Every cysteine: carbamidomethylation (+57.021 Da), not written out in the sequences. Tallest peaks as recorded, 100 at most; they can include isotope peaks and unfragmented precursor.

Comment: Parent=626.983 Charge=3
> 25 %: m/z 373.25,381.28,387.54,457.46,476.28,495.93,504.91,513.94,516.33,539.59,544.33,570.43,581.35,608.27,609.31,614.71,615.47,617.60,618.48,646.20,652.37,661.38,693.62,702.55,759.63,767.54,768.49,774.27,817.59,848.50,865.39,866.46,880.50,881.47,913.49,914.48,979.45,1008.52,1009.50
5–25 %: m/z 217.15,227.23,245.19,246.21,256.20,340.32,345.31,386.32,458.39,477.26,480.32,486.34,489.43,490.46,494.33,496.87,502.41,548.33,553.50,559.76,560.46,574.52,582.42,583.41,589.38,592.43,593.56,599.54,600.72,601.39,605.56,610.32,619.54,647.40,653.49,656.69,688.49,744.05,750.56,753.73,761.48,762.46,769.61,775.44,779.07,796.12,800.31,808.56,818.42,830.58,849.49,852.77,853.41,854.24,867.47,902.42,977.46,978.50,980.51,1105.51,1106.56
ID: RFDEILQESDGIMVAR (confidence 99%)
Modified residues: none; Share of listed intensity explained: 26%; Bond coverage: 10 of 15; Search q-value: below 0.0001; Measured neutral mass: 1877.927 Da; Order not shown by the fragments: R1-I5, A15-R16
Fragment assignments: y_3 at 345.31, y_4 at 476.28, y_4 M+1 at 477.26, y_9(2+) at 489.43, b_8(2+) at 516.33, y_10(2+) at 553.50, b_9(2+) at 559.76, y_5 at 589.38, b_10(2+) at 617.60, y_6 at 646.20, y_6 M+1 at 647.40, b_5 at 661.38, b_12(2+) at 702.55, y_7 at 761.48, y_7 M+1 at 762.46, b_6 at 774.27, b_6 M+1 at 775.44, b_14(2+) at 817.59, b_15(2+) or y_15-H2O(2+) at 852.77, b_7 at 902.42, y_9 at 977.46, y_10 at 1105.51

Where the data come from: Biological source: Magallana gigas. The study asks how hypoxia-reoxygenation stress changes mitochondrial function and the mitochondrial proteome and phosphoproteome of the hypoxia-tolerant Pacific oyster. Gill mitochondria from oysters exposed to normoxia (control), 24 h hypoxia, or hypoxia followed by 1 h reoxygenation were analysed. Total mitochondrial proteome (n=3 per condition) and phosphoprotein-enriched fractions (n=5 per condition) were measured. Peptides were produced with trypsin as the protease. Expect fragment mass errors of up to 0.5 m/z.